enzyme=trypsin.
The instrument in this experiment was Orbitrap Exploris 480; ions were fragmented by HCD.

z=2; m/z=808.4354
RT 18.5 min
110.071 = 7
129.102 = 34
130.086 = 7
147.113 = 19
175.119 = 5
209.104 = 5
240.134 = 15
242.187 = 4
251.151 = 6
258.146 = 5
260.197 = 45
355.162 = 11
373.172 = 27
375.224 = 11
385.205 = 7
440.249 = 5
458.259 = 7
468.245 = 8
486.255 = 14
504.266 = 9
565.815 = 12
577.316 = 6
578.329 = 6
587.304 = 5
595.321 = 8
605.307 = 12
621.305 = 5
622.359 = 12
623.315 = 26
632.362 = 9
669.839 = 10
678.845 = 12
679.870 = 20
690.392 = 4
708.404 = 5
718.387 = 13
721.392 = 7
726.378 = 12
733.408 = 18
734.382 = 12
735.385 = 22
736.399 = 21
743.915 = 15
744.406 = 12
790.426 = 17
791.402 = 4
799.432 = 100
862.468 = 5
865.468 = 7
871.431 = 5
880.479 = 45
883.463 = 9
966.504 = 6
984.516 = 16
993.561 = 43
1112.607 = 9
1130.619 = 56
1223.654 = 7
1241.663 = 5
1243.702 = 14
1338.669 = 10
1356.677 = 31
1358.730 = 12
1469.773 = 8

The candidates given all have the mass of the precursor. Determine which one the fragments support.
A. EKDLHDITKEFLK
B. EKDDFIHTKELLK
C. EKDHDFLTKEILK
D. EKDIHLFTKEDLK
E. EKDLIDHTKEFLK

D

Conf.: very high
Annotation:
p-H2O 2+	799.43
y9	1130.62
y7	880.48
y2	260.20
y8	993.56
y1-H2O	129.10
b11	1356.68
b3	373.17
b5	623.32
b12 2+	735.39
b6	736.40
y11 2+	679.87
y1	147.11
y6	733.41
b8	984.52
y12 2+	743.92
b2-H2O	240.13
y10	1243.70
b4	486.26
b6-H2O	718.39
y11	1358.73
b11 2+	678.85
y9 2+	565.82
b5-H2O	605.31
y10 2+	622.36
b12-H2O 2+	726.38
b3-H2O	355.16
y3	375.22
b11-H2O	1338.67
b11-H2O 2+	669.84
y4	504.27
y5	632.36
b9	1112.61
b7	883.46
b4-H2O	468.25
b12	1469.77
a5	595.32
a4	458.26
imm. H	110.07
y1-NH3	130.09
b8-H2O	966.50
internal IH	251.15
a6	708.40
b2	258.15
b10	1241.66
y7-H2O	862.47
y2-H2O	242.19